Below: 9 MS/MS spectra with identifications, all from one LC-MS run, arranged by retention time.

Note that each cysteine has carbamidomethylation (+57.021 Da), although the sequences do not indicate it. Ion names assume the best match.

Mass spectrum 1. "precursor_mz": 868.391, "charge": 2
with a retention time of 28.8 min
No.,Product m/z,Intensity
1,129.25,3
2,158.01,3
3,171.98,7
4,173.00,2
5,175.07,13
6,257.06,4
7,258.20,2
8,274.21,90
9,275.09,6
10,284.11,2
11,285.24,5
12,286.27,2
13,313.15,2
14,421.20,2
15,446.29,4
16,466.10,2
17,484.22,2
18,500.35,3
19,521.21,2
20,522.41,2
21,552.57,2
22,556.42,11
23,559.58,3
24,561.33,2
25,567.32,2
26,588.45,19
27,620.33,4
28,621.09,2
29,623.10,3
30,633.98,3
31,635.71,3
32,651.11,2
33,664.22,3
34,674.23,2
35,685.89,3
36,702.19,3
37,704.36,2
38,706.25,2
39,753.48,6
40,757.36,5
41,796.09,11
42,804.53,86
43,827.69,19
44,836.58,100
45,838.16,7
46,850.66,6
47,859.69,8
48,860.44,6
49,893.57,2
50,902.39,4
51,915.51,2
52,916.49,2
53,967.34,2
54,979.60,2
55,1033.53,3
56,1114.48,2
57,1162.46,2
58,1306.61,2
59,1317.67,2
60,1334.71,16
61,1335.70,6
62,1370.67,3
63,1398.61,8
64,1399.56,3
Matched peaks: {"y1+ +R": 175.07, "y2+ +V": 274.21, "y4+ +GD": 446.29, "y6+ +VE": 674.23, "y10++": 620.33, "b2+ +NG": 171.98, "b3+ +I": 285.24, "b8+": 915.51, "y1-NH3+": 158.01}
Best match: NGIPDM[Oxidation]RDM[Oxidation]VEGDVR
ID confidence: 99%
Chemical formula: C68H114N22O27S2 | Source protein: Phenylalanine--tRNA ligase alpha subunit (pheS, I7FN65) | Organism: Mycolicibacterium smegmatis

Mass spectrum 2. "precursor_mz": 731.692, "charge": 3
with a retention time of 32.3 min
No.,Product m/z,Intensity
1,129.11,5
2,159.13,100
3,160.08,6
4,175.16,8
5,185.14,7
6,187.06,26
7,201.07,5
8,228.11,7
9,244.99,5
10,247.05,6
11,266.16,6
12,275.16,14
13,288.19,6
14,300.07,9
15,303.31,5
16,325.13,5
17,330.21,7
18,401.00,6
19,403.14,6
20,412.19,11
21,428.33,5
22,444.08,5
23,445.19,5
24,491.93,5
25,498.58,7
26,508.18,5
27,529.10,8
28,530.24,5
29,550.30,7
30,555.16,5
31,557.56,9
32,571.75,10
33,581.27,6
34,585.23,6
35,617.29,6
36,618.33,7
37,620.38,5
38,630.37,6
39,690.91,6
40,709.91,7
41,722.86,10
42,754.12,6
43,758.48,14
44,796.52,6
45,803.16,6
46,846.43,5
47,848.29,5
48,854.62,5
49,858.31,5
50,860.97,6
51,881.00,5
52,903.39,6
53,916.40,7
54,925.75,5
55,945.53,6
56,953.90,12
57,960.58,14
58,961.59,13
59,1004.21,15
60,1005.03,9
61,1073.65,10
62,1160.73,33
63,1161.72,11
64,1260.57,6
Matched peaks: {"y2+ +KK": 275.16, "y3+ +H": 412.19, "y5+ +AH": 620.38, "y7+ +PE": 846.43, "y8+ +G": 903.39, "y9+ +G": 960.58, "y10+ +L": 1073.65, "y11+ +S": 1160.73, "y18++": 953.90, "y19++ +T": 1004.21, "b2+ +SV": 187.06, "b3+ +T": 288.19, "b15++": 722.86, "y11-H2O++": 571.75, "a2+": 159.13, "y11+ iso1": 1161.72}
Best match: SVTGEDVDMVSLGGPEAHHKK
ID confidence: 99%
Chemical formula: C92H149N27O33S | Source protein: Propionyl-CoA carboxylase beta chain (MSMEG_4329, A0R0B6) | Organism: Mycolicibacterium smegmatis

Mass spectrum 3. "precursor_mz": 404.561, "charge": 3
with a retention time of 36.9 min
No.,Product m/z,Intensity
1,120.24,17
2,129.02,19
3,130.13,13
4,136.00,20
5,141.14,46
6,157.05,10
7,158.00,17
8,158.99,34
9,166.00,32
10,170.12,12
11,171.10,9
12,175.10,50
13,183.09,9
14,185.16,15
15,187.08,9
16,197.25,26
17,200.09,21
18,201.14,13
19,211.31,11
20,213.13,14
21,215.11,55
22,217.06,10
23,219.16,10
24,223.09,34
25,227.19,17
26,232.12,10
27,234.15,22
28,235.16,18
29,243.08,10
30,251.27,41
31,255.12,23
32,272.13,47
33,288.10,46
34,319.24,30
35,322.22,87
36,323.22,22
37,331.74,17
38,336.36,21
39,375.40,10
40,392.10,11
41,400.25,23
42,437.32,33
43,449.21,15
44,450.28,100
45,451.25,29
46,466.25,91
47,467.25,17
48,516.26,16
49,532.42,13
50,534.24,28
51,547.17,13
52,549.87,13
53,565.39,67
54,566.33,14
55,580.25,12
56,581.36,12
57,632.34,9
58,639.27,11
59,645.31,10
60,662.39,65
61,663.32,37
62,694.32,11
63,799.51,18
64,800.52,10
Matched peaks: {"y3+ +FRK": 450.28, "y4+ +D": 565.39, "y5+ +P": 662.39, "y5++": 331.74, "y6+ +H": 799.51, "y6++": 400.25, "y8++ +WI": 549.87, "a2+": 272.13, "immonium F": 120.24, "immonium W": 158.99, "y3+ iso1": 451.25, "y4+ iso1": 566.33, "y5+ iso1": 663.32, "y6+ iso1": 800.52}
Best match: IWIHPDFRK
ID confidence: 95%
Chemical formula: C59H86N16O12

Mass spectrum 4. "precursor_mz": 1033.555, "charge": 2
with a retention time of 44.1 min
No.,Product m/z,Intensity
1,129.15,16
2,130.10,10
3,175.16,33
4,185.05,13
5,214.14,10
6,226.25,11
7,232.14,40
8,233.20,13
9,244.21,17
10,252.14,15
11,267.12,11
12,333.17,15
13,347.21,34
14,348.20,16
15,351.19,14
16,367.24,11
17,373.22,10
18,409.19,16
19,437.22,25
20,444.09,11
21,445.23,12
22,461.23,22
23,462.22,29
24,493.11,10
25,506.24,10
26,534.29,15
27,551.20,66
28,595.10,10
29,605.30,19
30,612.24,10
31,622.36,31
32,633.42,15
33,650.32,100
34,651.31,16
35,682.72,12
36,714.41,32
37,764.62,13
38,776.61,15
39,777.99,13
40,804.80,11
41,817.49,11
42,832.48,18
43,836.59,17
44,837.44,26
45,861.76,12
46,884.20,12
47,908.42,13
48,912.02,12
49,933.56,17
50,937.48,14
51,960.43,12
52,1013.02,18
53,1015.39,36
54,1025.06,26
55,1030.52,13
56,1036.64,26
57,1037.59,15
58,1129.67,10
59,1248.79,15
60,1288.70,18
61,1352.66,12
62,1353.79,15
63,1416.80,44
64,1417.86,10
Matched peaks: {"y2+ +PK": 244.21, "y8+": 937.48, "y9+ +V": 1036.64, "y11+ +PD": 1248.79, "y13+ +PA": 1416.80, "y16++ +HNV": 884.20, "b4+": 437.22, "b5+ +N": 551.20, "b6+ +V": 650.32, "b10+": 1030.52, "b11+ +V": 1129.67, "b17++": 912.02, "y1-H2O+": 129.15, "y2-H2O+": 226.25, "b5-NH3+": 534.29, "a4+": 409.19, "a6+": 622.36, "b6+ iso1": 651.31, "y9+ iso1": 1037.59, "y13+ iso1": 1417.86}
Best match: GLEHNVPAPDVPRPETLPK
ID confidence: 99%
Chemical formula: C92H148N26O28 | Source protein: Acyl-CoA thioesterase II TesB1 (tesB-1, I7FDM1) | Organism: Mycolicibacterium smegmatis

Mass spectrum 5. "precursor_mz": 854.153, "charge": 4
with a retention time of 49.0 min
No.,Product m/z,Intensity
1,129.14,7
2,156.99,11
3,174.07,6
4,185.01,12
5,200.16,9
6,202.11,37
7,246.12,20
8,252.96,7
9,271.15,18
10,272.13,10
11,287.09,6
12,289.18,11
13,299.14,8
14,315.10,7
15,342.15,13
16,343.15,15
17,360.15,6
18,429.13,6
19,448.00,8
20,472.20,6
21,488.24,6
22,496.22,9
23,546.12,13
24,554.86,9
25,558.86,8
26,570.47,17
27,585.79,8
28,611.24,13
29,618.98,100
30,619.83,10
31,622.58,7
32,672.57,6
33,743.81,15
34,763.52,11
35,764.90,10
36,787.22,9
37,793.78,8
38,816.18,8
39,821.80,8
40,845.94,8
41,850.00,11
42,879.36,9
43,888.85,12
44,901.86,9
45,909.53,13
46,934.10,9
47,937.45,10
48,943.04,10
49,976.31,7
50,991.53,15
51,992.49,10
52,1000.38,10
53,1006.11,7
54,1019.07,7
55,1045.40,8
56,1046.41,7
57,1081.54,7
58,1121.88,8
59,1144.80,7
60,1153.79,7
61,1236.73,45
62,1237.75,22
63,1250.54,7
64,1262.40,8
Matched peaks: {"y2+ +VK": 246.12, "y4+ +PE": 472.20, "y11+": 1236.73, "y11++": 618.98, "y17++": 1000.38, "y25+++": 976.31, "y26+++ +Q": 1019.07, "b2+ +SN": 202.11, "b3+ +S": 289.18, "b4+ +A": 360.15, "b5+ +Q": 488.24, "b10+": 1045.40, "y1-H2O+": 129.14, "b2-NH3+": 185.01, "b3-H2O+": 271.15, "b4-H2O+": 342.15, "b4-NH3+": 343.15, "a2+": 174.07, "y10++ or b6-NH3+": 570.47, "y8-H2O+ or y23+++": 909.53, "parent-H2O++++": 850.00, "y11+ iso1": 1237.75}
Best match: SNSAQVTDIEQNKTDFM[Oxidation]HDPPDADRLPEVK
ID confidence: 99%
Chemical formula: C143H225N41O54S | Source protein: Extracellular solute-binding protein, family protein 5, putative (MSMEG_0643, A0QQ65) | Organism: Mycolicibacterium smegmatis

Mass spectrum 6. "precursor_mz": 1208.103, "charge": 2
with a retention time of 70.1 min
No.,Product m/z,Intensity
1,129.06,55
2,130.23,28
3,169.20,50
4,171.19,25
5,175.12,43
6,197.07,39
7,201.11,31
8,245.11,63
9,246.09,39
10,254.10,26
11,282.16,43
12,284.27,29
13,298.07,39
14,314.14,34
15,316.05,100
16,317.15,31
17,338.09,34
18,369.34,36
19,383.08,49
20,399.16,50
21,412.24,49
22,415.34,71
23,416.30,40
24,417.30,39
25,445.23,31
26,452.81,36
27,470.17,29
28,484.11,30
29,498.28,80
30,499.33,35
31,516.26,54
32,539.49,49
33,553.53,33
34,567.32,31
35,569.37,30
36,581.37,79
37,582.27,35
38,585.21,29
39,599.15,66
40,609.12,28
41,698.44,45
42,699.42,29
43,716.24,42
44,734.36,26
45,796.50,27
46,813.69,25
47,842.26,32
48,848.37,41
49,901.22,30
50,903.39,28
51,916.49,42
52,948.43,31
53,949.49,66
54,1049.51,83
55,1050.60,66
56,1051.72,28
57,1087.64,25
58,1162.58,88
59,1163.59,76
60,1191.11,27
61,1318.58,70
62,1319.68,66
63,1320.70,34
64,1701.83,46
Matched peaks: {"y1+ +R": 175.12, "y8+": 948.43, "y9+ +T": 1049.51, "y10+ +L": 1162.58, "y12+ +GV": 1318.58, "y17++": 901.22, "b4+": 415.34, "b2-H2O+": 169.20, "b3-H2O+": 282.16, "b7-H2O+": 698.44, "a5+": 516.26, "y9+ iso1": 1050.60, "y10+ iso1": 1163.59, "y12+ iso1": 1319.68}
Best match: VSLDEATPVANGVLTTNTEEQAR
ID confidence: 90%
Chemical formula: C100H167N29O40 | Source protein: 6,7-dimethyl-8-ribityllumazine synthase (ribH, I7FD83) | Organism: Mycolicibacterium smegmatis

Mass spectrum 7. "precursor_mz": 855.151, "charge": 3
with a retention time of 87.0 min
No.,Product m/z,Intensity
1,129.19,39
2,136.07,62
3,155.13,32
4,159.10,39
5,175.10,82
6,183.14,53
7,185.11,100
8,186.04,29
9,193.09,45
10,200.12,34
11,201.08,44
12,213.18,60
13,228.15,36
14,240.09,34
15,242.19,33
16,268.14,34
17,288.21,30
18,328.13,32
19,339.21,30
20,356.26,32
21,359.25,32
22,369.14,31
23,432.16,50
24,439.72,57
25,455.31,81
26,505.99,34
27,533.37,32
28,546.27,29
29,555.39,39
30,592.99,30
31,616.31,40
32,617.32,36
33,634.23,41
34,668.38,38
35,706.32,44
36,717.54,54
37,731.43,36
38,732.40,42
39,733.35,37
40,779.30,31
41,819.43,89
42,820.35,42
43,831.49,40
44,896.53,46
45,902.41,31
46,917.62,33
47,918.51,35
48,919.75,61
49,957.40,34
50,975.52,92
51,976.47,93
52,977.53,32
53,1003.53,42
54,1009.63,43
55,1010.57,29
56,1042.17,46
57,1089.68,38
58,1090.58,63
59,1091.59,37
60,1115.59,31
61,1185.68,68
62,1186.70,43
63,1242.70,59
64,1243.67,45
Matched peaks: {"y1+ +R": 175.10, "y5+": 546.27, "y6+ +C": 706.32, "y7+ +I": 819.43, "y8+ +V": 918.51, "y9+ +G": 975.52, "y11+ +PI": 1185.68, "y12+ +G": 1242.70, "b2+ +KA": 200.12, "b3++ +G": 129.19, "b4+ +V": 356.26, "b5+ +V": 455.31, "b10+": 896.53, "y2-H2O+ or b5++": 228.15, "b11+ or b22++": 1009.63, "y7+ iso1": 820.35, "y11+ iso1": 1186.70, "y12+ iso1": 1243.67}
Best match: KAGVVPGSSILIAGAGPIGVICAQTAR
ID confidence: 99%
Chemical formula: C112H195N33O33S

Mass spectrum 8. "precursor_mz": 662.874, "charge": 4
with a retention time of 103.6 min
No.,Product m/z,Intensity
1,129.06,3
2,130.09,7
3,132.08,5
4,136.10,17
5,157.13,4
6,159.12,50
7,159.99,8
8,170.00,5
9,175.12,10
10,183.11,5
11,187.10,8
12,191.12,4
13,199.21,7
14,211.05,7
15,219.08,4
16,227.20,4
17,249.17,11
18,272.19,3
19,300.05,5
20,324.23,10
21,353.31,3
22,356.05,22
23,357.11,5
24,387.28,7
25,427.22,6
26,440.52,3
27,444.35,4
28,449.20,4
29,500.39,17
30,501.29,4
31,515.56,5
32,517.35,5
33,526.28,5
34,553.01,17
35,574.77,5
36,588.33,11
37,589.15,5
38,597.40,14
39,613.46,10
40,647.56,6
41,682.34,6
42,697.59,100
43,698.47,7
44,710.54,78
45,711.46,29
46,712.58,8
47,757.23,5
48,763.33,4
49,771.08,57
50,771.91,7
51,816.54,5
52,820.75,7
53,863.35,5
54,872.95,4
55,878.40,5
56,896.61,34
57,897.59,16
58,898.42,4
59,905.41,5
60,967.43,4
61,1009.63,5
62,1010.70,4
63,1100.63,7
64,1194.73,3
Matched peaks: {"y1+ +R": 175.12, "y3+ +VL": 387.28, "y4+ +L": 500.39, "y5+ +L": 613.46, "y6+ +P": 710.54, "y7+ +W": 896.61, "y8+ +L": 1009.63, "b2+ +AF": 219.08, "b4+ +HA": 427.22, "b5+ +V": 526.28, "b6+ +R": 682.34, "b11++": 597.40, "b13++ +EA": 697.59, "b14++ +M[Oxidation]": 771.08, "y1-H2O+": 157.13, "b11-H2O++": 588.33, "a2+": 191.12, "b3+ or y6++": 356.05, "immonium W": 159.12, "y4+ iso1": 501.29, "y6+ iso1": 711.46, "y7+ iso1": 897.59, "y8+ iso1": 1010.70}
Best match: AFHAVRPLSVDEAM[Oxidation]VLWPLLVLR
ID confidence: 99%
Chemical formula: C124H198N32O30S | Source protein: Aminotransferase class-III (MSMEG_5211, A0R2R8) | Organism: Mycolicibacterium smegmatis

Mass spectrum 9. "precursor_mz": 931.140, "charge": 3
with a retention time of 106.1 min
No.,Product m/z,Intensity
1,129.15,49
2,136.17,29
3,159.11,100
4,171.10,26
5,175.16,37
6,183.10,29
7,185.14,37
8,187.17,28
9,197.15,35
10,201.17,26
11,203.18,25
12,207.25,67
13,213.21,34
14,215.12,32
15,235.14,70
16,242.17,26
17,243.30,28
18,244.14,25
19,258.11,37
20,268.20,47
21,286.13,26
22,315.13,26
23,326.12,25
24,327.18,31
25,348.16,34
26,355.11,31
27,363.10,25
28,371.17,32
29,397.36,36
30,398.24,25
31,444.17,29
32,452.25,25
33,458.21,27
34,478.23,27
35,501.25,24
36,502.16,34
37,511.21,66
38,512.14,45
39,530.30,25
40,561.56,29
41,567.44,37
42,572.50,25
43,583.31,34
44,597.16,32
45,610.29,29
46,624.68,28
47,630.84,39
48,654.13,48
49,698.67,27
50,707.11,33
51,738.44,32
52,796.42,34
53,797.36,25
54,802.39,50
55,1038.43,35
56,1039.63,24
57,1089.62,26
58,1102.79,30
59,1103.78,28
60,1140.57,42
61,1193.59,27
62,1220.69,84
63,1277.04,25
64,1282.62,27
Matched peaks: {"y3+ +SYK": 397.36, "y4+ +N": 511.21, "y5+ +V": 610.29, "y6+ +W": 796.42, "y8+ +NQ": 1038.43, "b2+ +SF": 235.14, "b3+ +I": 348.16, "b12+": 1282.62, "y1-H2O+": 129.15, "b5-H2O+": 458.21, "a2+": 207.25, "b13++ or y12++": 698.67, "immonium Y": 136.17, "immonium W": 159.11}
Best match: SFIAGILEHANEISAVTNQWVNSYK
ID confidence: 90%
Chemical formula: C126H191N33O39 | Source protein: Glutamine synthetase (glnA, A0R083) | Organism: Mycolicibacterium smegmatis

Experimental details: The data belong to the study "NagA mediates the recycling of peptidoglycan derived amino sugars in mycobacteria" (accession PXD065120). The sample under study is from Mycolicibacterium smegmatis. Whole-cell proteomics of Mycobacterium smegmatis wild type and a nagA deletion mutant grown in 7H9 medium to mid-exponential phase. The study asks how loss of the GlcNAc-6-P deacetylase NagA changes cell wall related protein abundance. Experimental condition: material: whole cells; medium: Middlebrook 7H9; time: mid-exponential phase (OD600 0.8); genotype: nagA deletion mutant. The proteins were cleaved with trypsin. Measurements were performed with Orbitrap Fusion as the instrument. Fragment m/z values are accurate only to about 0.5.